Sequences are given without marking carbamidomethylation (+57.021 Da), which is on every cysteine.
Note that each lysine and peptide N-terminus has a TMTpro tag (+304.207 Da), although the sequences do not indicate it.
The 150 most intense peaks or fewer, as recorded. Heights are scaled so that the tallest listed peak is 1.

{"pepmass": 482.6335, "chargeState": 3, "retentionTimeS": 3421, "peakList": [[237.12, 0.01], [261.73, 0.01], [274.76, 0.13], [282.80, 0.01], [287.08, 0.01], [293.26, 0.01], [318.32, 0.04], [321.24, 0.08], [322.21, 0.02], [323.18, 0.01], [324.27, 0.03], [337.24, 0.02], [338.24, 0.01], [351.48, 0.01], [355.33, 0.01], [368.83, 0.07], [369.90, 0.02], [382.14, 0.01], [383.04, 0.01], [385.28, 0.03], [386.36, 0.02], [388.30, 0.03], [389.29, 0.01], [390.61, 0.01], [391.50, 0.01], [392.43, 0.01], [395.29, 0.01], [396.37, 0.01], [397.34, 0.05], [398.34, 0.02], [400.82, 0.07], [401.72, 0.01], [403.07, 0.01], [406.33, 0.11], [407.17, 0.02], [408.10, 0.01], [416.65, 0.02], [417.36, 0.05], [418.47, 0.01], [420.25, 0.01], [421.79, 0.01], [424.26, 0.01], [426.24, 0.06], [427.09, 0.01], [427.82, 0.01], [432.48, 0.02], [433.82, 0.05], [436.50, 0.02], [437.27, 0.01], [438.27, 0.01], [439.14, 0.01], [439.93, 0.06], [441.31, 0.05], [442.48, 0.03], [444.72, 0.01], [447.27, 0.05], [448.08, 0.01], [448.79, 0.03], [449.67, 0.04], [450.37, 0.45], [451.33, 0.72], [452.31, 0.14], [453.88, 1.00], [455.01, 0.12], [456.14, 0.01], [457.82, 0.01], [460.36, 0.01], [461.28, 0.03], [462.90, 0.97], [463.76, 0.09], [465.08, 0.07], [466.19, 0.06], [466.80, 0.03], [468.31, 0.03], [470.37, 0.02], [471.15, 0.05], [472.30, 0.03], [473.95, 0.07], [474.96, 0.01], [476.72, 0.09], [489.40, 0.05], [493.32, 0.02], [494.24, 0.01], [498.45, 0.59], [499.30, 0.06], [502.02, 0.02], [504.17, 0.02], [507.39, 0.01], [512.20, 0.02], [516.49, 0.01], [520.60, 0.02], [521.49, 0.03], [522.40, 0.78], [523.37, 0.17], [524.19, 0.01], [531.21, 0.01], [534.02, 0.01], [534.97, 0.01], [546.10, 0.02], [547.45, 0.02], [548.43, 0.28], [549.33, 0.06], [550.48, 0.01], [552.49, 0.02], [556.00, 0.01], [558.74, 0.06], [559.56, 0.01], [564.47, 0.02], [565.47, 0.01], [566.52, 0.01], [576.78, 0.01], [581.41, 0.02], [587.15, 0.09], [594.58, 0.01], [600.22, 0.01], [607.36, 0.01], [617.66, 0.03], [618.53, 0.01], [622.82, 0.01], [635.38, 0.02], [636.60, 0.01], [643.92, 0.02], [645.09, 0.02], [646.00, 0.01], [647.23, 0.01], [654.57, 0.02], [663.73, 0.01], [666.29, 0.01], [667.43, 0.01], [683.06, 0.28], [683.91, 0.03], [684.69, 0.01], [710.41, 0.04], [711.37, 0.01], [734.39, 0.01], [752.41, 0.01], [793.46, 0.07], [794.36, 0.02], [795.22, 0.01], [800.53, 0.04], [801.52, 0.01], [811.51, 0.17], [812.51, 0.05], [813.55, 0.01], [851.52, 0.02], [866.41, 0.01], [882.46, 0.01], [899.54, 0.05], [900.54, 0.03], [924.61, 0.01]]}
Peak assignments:
m/z 453.88: b5-H2O(2+)
m/z 462.90: b5(2+)
m/z 522.40: y2
m/z 451.33: y1
m/z 498.45: b6(2+)
m/z 523.37: y2 iso1
m/z 811.51: b4
m/z 452.31: y1 iso1
m/z 406.33: b4(2+)
m/z 476.72: precursor-H2O(3+)
m/z 368.83: y4(2+)
m/z 812.51: b4 iso1
m/z 710.41: b3
m/z 468.31: b1
m/z 635.38: y3
m/z 711.37: b3 iso1
Suggested sequence: YIETLAK
Match probability: 70%
Alternatives: EIYTLAK [10%]; other [20%]
Different peptides fit this precursor.

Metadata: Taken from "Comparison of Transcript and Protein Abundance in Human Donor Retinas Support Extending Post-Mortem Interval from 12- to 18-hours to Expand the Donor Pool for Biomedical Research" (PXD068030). Sampled organism(s): Homo sapiens. Recorded for this sample: material: retina (macular punch inferior to fovea); mixed in multiplex: post-mortem interval 12 h and 18 h, 7 donors; fraction: high pH fraction 29% acetonitrile. Peptides were generated by digestion with trypsin. Setup: Orbitrap Eclipse, CID. Fragment tolerance: 0.5 m/z.